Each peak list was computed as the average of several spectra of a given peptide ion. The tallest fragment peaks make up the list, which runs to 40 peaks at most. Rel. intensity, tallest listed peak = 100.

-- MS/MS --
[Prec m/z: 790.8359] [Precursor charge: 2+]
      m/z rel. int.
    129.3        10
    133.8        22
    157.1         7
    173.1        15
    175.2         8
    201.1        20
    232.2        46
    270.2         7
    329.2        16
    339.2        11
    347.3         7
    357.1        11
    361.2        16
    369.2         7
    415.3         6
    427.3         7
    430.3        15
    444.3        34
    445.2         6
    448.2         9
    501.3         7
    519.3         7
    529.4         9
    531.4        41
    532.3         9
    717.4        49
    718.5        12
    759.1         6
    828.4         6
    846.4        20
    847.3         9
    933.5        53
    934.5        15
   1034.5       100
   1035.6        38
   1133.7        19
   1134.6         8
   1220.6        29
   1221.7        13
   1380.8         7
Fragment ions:
175.2,y1
232.2,y2
347.3,y3
444.3,y4
531.4,y5
717.4,y6
933.5,y8
1034.5,y9
1133.7,y10
1220.6,y11
1380.8,y12
201.1,b2
361.2,b3
448.2,b4
157.1,y1-18
329.2,y3-18
427.3,y4-17
828.4,y7-18
430.3,b4-18
529.4,b5-18
173.1,a2
519.3,a5
846.4,y7 or b8-18
445.2,y4 isotope
532.3,y5 isotope
718.5,y6 isotope
934.5,y8 isotope
1035.6,y9 isotope
1134.6,y10 isotope
1221.7,y11 isotope
Top hit: AEC[Carbamidomethyl]SVTSEWSPDGR
Reliability: 99%
Modified residues: carbamidomethylation on C3; Elemental formula: C64H97N19O26S; Backbone bonds with an ion: 11 of 13; Order not fixed by the main ion series: A1-E2, S7-E8

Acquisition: The sample was taken from Zea mays. Fragmentation used: HCD. Fragment m/z values are accurate only to about 0.5.